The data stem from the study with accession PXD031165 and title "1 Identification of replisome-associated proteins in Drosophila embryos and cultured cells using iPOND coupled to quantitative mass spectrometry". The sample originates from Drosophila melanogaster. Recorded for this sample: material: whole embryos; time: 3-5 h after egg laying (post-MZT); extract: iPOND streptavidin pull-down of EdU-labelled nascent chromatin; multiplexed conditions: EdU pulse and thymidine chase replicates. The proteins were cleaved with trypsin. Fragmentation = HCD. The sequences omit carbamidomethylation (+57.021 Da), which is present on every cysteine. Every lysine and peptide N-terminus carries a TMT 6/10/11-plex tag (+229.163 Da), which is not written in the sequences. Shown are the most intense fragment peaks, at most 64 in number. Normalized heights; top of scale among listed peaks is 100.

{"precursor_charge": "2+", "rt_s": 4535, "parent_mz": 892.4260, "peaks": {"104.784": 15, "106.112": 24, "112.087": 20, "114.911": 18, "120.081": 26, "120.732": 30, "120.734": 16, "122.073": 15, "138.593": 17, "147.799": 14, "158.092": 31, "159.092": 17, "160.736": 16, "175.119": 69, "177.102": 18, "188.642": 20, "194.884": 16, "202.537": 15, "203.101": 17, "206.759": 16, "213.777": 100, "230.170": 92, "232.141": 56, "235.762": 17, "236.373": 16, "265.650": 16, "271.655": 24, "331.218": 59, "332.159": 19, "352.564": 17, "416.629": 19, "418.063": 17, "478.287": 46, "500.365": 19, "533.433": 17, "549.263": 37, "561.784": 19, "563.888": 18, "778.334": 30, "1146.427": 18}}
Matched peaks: cleaved tag = 230.170, y1 = 175.119, b1 = 331.218, y2 = 232.141, b2 = 478.287, y5 = 549.263, y1-NH3 = 158.092, y7 = 778.334, F immonium = 120.081, R-NH3 immonium = 112.087, W immonium = 159.092
Best hit: TFWQVDNDTSEGR, 99%
Modifications: only the fixed ones
Calculated monoisotopic mass: 1782.8376 Da
Error: -0.1 ppm
Explained intensity: 44%
Neutral mass: 1782.837 Da
Cleavage: one end was not made by the enzyme
Stretches of unproven order: W3-D6, N7-D8, T9-E11